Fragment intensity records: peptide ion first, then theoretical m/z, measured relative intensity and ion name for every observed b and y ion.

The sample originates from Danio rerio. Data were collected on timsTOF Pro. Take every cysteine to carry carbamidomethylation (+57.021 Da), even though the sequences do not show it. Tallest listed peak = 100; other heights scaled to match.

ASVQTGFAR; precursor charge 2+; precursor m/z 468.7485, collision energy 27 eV
246.156 12 y2
393.224 8 y3
450.246 57 y4
487.251 2 b5
551.294 100 y5
679.352 78 y6
691.341 5 b7
778.421 31 y7
865.453 5 y8

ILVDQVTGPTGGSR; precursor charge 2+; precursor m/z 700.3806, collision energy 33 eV
227.175 31 b2
319.172 30 y3
326.244 29 b3
376.194 40 y4
441.271 57 b4
477.242 14 y5
569.329 28 b5
574.294 49 y6
631.316 86 y7
668.398 50 b6
732.363 100 y8
769.445 21 b7
826.467 25 b8
831.432 61 y9
959.490 27 y10
1074.517 34 y11
1173.586 18 y12
1286.670 12 y13

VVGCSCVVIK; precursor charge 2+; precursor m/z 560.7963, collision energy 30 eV
199.144 23 b2
260.197 11 y2
359.265 10 y3
416.196 8 b4
458.334 7 y4
503.228 14 b5
618.364 7 y5
663.259 22 b6
705.396 35 y6
762.327 20 b7
861.396 7 b8
865.427 29 y7
922.448 100 y8
974.480 4 b9
1021.517 33 y9

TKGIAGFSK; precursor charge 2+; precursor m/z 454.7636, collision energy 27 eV
230.150 8 b2
234.145 11 y2
287.171 13 b3
381.213 20 y3
400.255 16 b4
438.235 22 y4
471.293 10 b5
509.272 56 y5
528.314 6 b6
622.356 24 y6
675.382 7 b7
679.377 100 y7
762.414 3 b8
807.472 8 y8

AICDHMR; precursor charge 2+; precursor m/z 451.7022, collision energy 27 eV
306.159 17 y2
345.159 4 b3
443.218 54 y3
558.245 39 y4
597.245 8 b5
718.276 100 y5
831.360 10 y6

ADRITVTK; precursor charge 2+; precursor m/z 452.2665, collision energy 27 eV
343.172 28 b3
347.229 41 y3
448.277 43 y4
456.257 45 b4
557.304 100 b5
561.361 38 y5
656.373 45 b6
717.462 50 y6
757.420 25 b7
832.489 11 y7

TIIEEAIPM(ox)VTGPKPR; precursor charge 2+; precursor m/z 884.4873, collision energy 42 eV
215.139 15 b2
272.172 23 y2
328.223 64 b3
400.267 38 y3
457.266 33 b4
497.319 20 y4
554.341 30 y5
586.308 24 b5
655.389 10 y6
657.345 100 b6
754.457 28 y7
770.429 38 b7
867.482 34 b8
901.492 6 y8
998.545 61 y9
1111.629 62 y10
1113.586 15 b10
1182.666 19 y11
1214.634 24 b11
1311.709 28 y12
1440.752 14 y13
1553.836 11 y14

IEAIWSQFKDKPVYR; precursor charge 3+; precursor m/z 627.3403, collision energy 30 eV
243.134 86 b2
314.171 63 b3
453.264 73 y7²⁺
526.798 76 y8²⁺
534.303 83 y4
590.827 70 y9²⁺
634.343 100 y10²⁺
662.398 36 y5
727.383 71 y11²⁺
777.425 16 y6
783.925 54 y12²⁺
819.444 54 y13²⁺
883.965 32 y14²⁺
905.520 17 y7
1052.589 89 y8
1267.679 16 y10
1453.759 14 y11

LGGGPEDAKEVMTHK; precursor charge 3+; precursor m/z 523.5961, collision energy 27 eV
284.172 5 y2
385.219 11 y3
472.255 31 y8²⁺
511.251 16 b6
516.260 21 y4
529.769 22 y9²⁺
594.290 4 y10²⁺
615.328 22 y5
626.278 13 b7
642.816 20 y11²⁺
643.308 31 b13²⁺
671.327 31 y12²⁺
697.315 16 b8
699.838 35 y13²⁺
728.348 100 y14²⁺
744.371 12 y6
872.466 5 y7
943.503 4 y8
1058.530 10 y9
1187.573 4 y10

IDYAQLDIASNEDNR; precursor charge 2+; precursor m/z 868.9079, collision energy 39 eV
229.118 27 b2
289.162 33 y2
392.182 19 b3
404.189 12 y3
463.219 19 b4
533.231 11 y4
591.277 100 b5
647.274 35 y5
704.361 25 b6
734.306 6 y6
805.344 74 y7
819.388 22 b7
918.428 18 y8
932.472 12 b8
1003.509 15 b9
1033.454 24 y9
1146.539 20 y10
1274.597 19 y11
1508.698 6 y13

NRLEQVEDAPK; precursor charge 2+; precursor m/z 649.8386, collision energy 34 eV
244.166 100 y2
271.151 26 b2
315.203 76 y3
384.235 26 b3
430.230 29 y4
513.278 78 b4
559.272 32 y5
641.337 68 b5
658.341 20 y6
740.405 38 b6
786.399 31 y7
869.448 43 b7
915.442 22 y8
984.474 90 b8
1028.526 15 y9
1055.512 48 b9